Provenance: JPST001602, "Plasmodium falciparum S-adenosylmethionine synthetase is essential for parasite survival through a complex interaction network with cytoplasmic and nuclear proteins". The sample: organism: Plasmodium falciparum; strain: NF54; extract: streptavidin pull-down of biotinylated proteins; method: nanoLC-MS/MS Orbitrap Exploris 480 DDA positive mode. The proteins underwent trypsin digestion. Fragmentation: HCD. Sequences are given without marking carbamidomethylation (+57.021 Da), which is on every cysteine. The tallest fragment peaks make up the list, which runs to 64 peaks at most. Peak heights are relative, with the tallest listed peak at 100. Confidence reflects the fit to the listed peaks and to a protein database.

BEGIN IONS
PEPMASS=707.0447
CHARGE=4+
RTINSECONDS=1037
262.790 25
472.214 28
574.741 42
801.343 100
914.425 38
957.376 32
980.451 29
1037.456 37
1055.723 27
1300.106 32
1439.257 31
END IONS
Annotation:
b4	472.214
y10-H2O++	574.741
b7	801.343
b8	914.425
y8	980.451
y9	1037.456
Likeliest peptide: KNNDVDDINEEEDEEGNDEDTMKK (0.60) / none of these (0.40)